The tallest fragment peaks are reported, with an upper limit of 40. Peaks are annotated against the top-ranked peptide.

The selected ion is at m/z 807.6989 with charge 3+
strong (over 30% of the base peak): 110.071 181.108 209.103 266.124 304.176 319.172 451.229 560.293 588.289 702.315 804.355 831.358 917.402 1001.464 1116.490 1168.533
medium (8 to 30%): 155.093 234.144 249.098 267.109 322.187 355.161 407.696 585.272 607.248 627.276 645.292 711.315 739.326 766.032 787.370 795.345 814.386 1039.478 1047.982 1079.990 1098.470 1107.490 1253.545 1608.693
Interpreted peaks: 110.07: imm(H) | 181.11: a_2+ | 209.10: b_2+ | 249.10: EH-H2O internal | 267.11: EH internal | 304.18: b_3-H2O+ | 319.17: y_3+ | 322.19: b_3+ | 355.16: EPGA internal | 407.70: b_7++ | 451.23: b_4+ | 560.29: a_5+ | 588.29: b_5+ | 607.25: PGAEHN(deam) internal | 627.28: y_12++ | 645.29: y_6+ | 702.32: y_7+ | 739.33: b_14++ | 795.35: y_16-H2O++ | 804.36: y_16++ | 814.39: b_7+ | 831.36: y_8+ | 917.40: y_18++ | 1001.46: y_10+ | 1098.47: y_11-H2O+ | 1116.49: y_11+ | 1168.53: b_11+ | 1253.55: y_12+
Best hit: HALEHPEPGAEHN(deam)GLEGPNDSGR
Confidence: 99%
Other contenders: n/a
Modifications: deamidation on N13 | Chemical formula: C100H149N33O38 | Calculated mass: 2420.0741 Da | Error: +0.3 ppm | Bonds covered: 13 of 22 | From protein: Ankyrin repeat domain-containing protein 2 (ANKRD2, Q9GZV1) | Species: Homo sapiens | Observed mass: 2420.075 Da

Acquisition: Sample species: Homo sapiens. Peptides were generated by digestion with trypsin. The fragmentation method was HCD.